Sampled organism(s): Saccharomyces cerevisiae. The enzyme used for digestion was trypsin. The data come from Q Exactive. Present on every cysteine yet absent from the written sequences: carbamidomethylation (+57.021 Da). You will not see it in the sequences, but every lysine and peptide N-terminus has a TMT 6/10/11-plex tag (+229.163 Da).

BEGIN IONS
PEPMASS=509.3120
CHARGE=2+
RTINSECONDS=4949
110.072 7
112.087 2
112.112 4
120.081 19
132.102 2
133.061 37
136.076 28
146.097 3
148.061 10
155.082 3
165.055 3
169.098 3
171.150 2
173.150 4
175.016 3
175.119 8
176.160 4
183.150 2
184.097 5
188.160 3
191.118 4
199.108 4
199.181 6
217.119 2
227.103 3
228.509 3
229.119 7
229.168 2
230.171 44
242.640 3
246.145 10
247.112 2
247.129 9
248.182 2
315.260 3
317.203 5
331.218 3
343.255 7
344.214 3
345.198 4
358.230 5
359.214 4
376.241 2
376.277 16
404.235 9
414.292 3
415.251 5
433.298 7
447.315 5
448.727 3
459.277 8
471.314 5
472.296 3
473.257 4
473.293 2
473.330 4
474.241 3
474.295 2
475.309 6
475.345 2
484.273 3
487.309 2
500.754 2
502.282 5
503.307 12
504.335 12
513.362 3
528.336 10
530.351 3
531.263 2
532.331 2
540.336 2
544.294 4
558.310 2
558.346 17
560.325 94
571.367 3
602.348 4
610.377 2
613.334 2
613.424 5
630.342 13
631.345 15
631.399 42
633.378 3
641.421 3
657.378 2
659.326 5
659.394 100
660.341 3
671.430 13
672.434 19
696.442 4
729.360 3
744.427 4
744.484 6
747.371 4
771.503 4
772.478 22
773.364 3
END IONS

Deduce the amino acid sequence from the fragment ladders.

In neutral form, the 2+ precursor at m/z 509.3120 has a mass of 1016.609 Da.

b series, read from the N-terminus, beginning at a proton (1.007):
b1 317.203: +316.196 = S with the terminal +229.16
b2 404.235: +87.032 = S
b3 503.307: +99.072 = V
b4 560.325: +57.018 = G
b5 659.394: +99.069 = V
b6 772.478: +113.084 = L/I
Gap between the last b ion and the whole peptide (MH+, less water): 227.13 = a gap, perhaps A + R, or L/I + N, or Q + V

Putting the steps together: SSVGVL<gap 227.13>. This is not a full sequence. L stands for leucine or isoleucine, which have the same mass.

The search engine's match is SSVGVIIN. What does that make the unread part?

Gap 227.13 -> IN (227.127)
The peptide's calculated mass is 1016.607 Da.

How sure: 99%
Annotation:
133.06: y1
246.15: y2
317.20: b1
404.24: b2
503.31: b3
560.33: b4
659.39: b5
772.48: b6
229.12: y2-NH3
376.24: a2
475.31: a3
532.33: a4
631.40: a5
744.48: a6
230.17: whole tag